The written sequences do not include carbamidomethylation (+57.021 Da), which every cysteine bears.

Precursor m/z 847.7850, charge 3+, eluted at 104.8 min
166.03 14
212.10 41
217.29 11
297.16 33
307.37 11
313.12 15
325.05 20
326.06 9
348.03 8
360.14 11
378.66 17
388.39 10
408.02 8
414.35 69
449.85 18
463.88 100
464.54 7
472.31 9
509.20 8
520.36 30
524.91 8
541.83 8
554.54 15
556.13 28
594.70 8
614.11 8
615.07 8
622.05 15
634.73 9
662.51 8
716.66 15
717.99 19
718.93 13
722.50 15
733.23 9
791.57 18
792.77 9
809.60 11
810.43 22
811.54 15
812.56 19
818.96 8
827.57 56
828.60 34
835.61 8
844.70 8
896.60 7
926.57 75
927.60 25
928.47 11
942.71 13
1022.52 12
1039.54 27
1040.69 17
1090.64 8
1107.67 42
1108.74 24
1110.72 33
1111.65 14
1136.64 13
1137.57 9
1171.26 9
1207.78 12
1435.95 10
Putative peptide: HGFTSLLAVIAPNLPCKPNTLMF (confidence 90%)
Error: +1.9 ppm
Intensity explained: 59%
Protein match: 5,6,7,8-tetrahydromethanopterin hydro-lyase (Mchl_2169, B7KXE2)
Protein positions: 47-69
Protein's organism: Methylorubrum extorquens
Measured neutral mass: 2540.333 Da
Cleavage: one end was not made by the enzyme
Residues whose order the peaks leave open: H1-A8, N13-L14, P15-K17, P18-L21
Fragment assignments: 463.88 [b9^2], 926.57 [b9], 414.35 [b8^2], 827.57 [b8], 1107.67 [y9], 828.60 [b8 isotope], 297.16 [y2], 1110.72 [b11], 520.36 [b10^2], 556.13 [b11^2], 1039.54 [b10], 927.60 [b9 isotope], 1108.74 [y9 isotope], 717.99 [b14^2], 1040.69 [b10 isotope], 554.54 [y9^2], 716.66 [y12^2], 722.50 [y6], 1111.65 [b11 isotope], 166.03 [y1], 1207.78 [b12], 1090.64 [y9-NH3]

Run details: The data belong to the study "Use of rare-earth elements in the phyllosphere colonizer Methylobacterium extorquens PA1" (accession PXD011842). The sample was sourced from Methylorubrum extorquens PA1. Conditions of this sample: strain: PA1; material: bacterial cells. Digestion: trypsin. Instrument used: Orbitrap Fusion. Fragmentation used: HCD. Fragment m/z values are accurate only to about 0.5.